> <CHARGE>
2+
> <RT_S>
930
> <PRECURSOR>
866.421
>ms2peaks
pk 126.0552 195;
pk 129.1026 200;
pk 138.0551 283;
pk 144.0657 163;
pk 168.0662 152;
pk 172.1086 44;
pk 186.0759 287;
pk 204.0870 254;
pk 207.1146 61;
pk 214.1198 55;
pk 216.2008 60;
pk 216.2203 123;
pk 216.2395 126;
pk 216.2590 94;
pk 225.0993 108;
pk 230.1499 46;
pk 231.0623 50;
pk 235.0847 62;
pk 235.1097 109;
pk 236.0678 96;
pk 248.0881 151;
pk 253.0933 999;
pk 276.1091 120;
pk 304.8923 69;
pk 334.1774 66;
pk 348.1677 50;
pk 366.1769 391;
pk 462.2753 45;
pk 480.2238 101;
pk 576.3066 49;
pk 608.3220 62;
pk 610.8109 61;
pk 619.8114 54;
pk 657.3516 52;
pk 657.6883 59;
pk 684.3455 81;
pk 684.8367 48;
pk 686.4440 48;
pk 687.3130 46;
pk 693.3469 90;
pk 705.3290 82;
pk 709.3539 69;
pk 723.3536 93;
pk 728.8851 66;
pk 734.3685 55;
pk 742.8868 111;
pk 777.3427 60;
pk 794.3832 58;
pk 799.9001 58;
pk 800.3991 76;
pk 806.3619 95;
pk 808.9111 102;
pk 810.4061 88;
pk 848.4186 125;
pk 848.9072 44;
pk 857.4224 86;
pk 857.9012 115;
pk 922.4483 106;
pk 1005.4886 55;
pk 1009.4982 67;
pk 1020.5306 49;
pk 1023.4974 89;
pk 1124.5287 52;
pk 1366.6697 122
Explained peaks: {"y2 +ND": 248.09, "y6": 709.35, "y7 +T": 810.41, "y9 +AQ": 1009.50, "y10 +D": 1124.53, "y12 +NK": 1366.67, "y14^2 +HI": 808.91, "b2 +DH": 253.09, "b3 +I": 366.18, "b4 +N": 480.22, "b5 +K": 608.32, "b6 +D": 723.35, "b7 +A": 794.38, "b8 +Q": 922.45, "b9 +T": 1023.50, "b10^2 +K": 576.31, "b11^2 +S": 619.81, "b12^2 +F": 693.35, "b13^2 +V": 742.89, "b14^2 +N": 799.90, "y2-NH3": 231.06, "y14-NH3^2": 800.40, "b2-H2O": 235.08, "b3-H2O": 348.17, "b6-H2O": 705.33, "b7-NH3": 777.34, "b9-H2O": 1005.49, "b11-H2O^2": 610.81, "b12-H2O^2": 684.35, "b12-NH3^2": 684.84, "b13-NH3^2": 734.37, "a2": 225.10, "parent-H2O^2": 857.42, "parent-NH3^2": 857.90, "int SF-CO": 207.11, "int VN": 214.12, "int TK": 230.15, "int SF": 235.11, "int SFV": 334.18, "int KSFV": 462.28}
Proposed peptide: DHINKDAQTKSFVND - 99%
Molecular formula: C73H114N22O27
Monoisotopic mass: 1730.8224 Da
Matched intensity: 60%
Cleavages seen: 14 of 14
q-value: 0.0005
Source protein: Uncharacterized protein (HERILL_LOCUS5471, A0A7R8UKB6)
Protein's organism: Hermetia illucens
Order not shown by the fragments: none

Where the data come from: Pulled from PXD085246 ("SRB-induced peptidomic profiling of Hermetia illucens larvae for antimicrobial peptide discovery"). The sample derives from Hermetia illucens. The study looks for antimicrobial peptides that black soldier fly larvae make when challenged with the sulfate-reducing bacterium Desulfovibrio vulgaris. Fifth-instar larvae injected with D. vulgaris were compared with untreated control larvae by peptidomics, and upregulated peptides were screened as antimicrobial candidates. The sample: material: whole larvae; time: fifth-instar larvae, 24 h after challenge; treatment: untreated control; extract: 8 M urea lysate, ultrafiltration filtrate (peptides). Keep in mind that nobody digested this sample with a protease before measuring it. How were the spectra acquired? On Q Exactive HF-X, using HCD.